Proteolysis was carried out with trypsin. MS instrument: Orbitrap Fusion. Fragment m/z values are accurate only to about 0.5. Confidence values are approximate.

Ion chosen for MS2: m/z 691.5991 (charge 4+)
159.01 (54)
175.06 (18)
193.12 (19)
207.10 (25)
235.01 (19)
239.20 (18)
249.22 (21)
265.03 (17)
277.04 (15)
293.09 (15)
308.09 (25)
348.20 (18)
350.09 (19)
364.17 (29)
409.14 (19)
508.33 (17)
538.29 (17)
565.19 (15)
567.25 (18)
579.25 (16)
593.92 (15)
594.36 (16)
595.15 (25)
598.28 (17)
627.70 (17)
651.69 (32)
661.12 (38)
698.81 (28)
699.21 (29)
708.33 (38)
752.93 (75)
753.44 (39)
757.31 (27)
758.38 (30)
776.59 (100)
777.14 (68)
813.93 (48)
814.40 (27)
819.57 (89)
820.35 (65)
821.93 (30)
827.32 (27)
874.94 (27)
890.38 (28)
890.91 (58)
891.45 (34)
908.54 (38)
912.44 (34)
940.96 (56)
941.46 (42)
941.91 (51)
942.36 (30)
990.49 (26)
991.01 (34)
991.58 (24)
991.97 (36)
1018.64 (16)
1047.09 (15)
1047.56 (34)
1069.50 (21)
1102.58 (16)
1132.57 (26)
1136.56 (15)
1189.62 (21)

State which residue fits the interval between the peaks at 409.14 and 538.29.
Taking the difference yields 129.15, in agreement with glutamate (E), residue mass 129.04.

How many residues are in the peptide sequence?
The peptide is 24 residues long.

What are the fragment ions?
175.06 y1, 409.14 y3, 538.29 y4, 708.33 y6, 908.54 y8, 1102.58 y9, 1189.62 y10, 821.93 y14++, 890.91 y15++, 594.36 y15+++, 940.96 y16++, 991.01 y17++, 661.12 y17+++, 1047.09 y18++, 752.93 y19+++, 776.59 y20+++, 819.57 y21+++, 308.09 b3, 508.33 b5

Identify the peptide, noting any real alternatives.
SGYEAYLVTHNLLISH[Carbamidomethyl]AEAVEAYR
Confidence in the match: 85%
Next best: anything else (15%)

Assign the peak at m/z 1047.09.
mz=1047.09; ion=y18++; description=the last 18 residues (LVTHNLLISHAEAVEAYR), charge 2+